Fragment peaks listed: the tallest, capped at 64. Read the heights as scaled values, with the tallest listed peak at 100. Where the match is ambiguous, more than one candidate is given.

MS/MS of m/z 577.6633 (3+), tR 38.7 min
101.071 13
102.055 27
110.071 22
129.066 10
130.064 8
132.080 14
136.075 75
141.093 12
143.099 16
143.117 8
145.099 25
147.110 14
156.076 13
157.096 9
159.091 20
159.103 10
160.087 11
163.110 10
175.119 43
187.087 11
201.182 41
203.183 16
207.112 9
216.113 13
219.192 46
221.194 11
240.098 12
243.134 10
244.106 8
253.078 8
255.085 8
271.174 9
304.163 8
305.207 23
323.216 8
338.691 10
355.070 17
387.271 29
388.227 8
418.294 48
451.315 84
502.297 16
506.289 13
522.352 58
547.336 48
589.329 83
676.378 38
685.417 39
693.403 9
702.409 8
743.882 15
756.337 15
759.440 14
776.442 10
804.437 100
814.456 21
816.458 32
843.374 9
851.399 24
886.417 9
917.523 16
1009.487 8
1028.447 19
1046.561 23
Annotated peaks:
101.071  immonium Q
102.055  immonium E
136.075  immonium Y
418.294  b1
451.315  y1
522.352  y2
547.336  b2
676.378  b3
685.417  y3
776.442  a4
804.437  b4
814.456  y4
917.523  b5
1046.561  b6
Putative peptide: (itraq8)-LEEQIEYAK(itraq8), confident, 99%
Modified residues: an iTRAQ 8-plex tag on the N-terminus and an iTRAQ 8-plex tag on K9
Theoretical neutral mass: 1729.9712 Da
Bonds covered: 8 of 8
Protein's organism: Penaeus vannamei
Measured neutral mass: 1729.968 Da

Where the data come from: The sample under study is from Penaeus vannamei. Recorded for this sample: material: hepatopancreas; treatment: white spot syndrome virus infection; time: 12 h post infection. The peptides result from digestion with trypsin. The mass spectrometer used for acquisition was Q Exactive HF.